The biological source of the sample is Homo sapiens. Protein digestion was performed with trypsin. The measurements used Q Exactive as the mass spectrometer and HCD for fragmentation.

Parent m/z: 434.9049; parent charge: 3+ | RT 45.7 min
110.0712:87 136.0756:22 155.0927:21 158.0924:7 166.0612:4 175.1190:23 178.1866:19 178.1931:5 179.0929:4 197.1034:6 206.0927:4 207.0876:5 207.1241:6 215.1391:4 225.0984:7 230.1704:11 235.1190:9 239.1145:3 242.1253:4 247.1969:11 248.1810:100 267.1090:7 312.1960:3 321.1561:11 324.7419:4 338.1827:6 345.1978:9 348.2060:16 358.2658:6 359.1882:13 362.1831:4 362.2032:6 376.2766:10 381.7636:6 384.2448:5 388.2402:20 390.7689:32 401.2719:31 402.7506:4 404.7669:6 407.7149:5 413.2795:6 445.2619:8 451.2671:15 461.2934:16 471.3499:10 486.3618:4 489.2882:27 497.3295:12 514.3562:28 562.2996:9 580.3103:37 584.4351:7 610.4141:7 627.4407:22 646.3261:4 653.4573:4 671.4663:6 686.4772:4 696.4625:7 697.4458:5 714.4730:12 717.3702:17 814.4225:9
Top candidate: (+229.16)-ASTPHELYR - very strong
Monoisotopic mass: 1301.6931 Da; Mass error: -0.2 ppm; Taxon: Homo sapiens; Measured neutral mass: 1301.693 Da; Termini: one end was not made by the enzyme
Fragment ions: 175.1190 is y1; 338.1827 is y2; 451.2671 is y3; 580.3103 is y4; 717.3702 is y5; 359.1882 is y5++; 814.4225 is y6; 407.7149 is y6++; 388.2402 is b2; 489.2882 is b3; 362.2032 is b5++; 158.0924 is y1-NH3; 321.1561 is y2-NH3; 562.2996 is y4-H2O; 461.2934 is a3; 110.0712 is imm(H); 136.0756 is imm(Y); 230.1704 is tag ion